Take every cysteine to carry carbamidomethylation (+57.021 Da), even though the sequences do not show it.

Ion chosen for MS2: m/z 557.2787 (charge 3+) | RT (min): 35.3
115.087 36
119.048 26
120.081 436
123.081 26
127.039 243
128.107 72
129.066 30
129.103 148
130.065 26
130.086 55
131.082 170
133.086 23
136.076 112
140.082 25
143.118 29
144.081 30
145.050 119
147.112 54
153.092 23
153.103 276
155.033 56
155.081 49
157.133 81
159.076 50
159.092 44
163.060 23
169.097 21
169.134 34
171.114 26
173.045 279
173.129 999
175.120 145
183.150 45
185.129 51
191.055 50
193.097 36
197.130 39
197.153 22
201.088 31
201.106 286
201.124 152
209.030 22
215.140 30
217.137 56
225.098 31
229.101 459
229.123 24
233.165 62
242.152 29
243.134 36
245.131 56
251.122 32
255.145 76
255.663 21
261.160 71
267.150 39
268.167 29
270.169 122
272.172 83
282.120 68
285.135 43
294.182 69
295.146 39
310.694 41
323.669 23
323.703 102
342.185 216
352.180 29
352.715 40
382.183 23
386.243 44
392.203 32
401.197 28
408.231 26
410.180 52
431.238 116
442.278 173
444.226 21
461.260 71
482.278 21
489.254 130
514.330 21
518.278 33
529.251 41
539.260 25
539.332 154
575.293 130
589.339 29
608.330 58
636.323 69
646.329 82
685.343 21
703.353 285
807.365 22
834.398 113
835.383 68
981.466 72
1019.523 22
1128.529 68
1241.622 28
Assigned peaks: y1 +K 147.112; y2 +F 294.182; y3 +H 431.238; y4 +S 518.278; y5 +G 575.293; y6 +A 646.329; y6^2 323.669; y7 +G 703.353; y7^2 352.180; y8 +M 834.398; y9 +F 981.466; y10 +F 1128.529; y11 +L 1241.622; b2 +SI 201.124; y1-H2O 129.103; y1-NH3 130.086; y4-NH3^2 251.122; y7-H2O 685.343; a2 173.129; int. GSH 282.120; int. IPM 342.185; int. MLF 392.203; int. LFF 408.231; int. PMLF 489.254; int. PMLFF 636.323; imm. F 120.081
Proposed peptide: SIPMLFFMGAGSHFK
Probability correct: 0.99
Alternatives: none found
Modified residues: none
Elemental formula: C79H116N18O18S2
Theoretical neutral mass: 1668.8156 Da
Precursor error: -0.8 ppm
Explained intensity: 41%
Protein's organism: Nitrospira moscoviensis
Observed mass: 1668.814 Da
Cleavage: one end was not made by the enzyme

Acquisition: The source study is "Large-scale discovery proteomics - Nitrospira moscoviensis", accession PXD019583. The sample analysed here came from Nitrospira moscoviensis. Conditions of this sample: strain: M-1; genome: NZ_CP011801.1; material: cells; medium: NOB mineral salts medium with nitrite; setting: membrane bioreactor, steady state; extract: membrane protein fraction (DDM solubilised). Proteolysis was carried out with trypsin. Which instrument? Q Exactive.